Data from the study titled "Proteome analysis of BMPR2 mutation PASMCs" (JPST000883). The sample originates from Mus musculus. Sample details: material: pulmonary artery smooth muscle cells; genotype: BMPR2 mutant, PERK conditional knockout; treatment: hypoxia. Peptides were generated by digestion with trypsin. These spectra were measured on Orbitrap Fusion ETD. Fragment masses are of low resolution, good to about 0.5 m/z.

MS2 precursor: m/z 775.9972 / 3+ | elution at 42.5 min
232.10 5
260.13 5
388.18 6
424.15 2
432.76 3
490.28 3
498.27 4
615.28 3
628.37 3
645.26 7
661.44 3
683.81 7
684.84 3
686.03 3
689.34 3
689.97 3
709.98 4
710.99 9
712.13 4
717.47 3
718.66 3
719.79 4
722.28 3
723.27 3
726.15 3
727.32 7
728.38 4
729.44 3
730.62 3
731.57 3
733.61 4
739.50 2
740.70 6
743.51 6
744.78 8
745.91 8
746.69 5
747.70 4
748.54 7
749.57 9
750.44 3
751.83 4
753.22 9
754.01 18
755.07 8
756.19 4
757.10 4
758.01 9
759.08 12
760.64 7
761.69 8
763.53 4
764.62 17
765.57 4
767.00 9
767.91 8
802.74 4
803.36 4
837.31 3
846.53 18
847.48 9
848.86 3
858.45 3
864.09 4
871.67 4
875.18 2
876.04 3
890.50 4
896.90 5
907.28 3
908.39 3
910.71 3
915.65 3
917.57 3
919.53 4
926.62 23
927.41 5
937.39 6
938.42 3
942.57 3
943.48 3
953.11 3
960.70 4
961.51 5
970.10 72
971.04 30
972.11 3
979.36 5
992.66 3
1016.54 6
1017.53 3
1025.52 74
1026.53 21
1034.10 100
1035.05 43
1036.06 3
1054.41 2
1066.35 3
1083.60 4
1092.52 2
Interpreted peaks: 424.15 y4, 727.32 y7, 979.36 y9, 1092.52 y10, 753.22 y13^2, 846.53 y15^2, 926.62 y16^2, 970.10 y17^2, 1034.10 y18^2, 260.13 b2, 388.18 b3, 722.28 b6, 744.78 y13-17^2 or y13-18^2, 728.38 y7 isotope
Candidate sequences:
  C[Carbamidomethyl]VQSC[Carbamidomethyl]SVSYYLDHSSEGGYK (near certain)
Modifications: carbamidomethylation on C1 and carbamidomethylation on C5
Elemental formula: C98H144N26O36S2
Share of listed intensity explained: 32%
Source protein: Proprotein convertase subtilisin/kexin type 5 (Pcsk5, Q04592)
Species: Mus musculus
Order not fixed by the main ion series: C1-V2, S8-Y10, D12-H13, S14-E16, G17-K20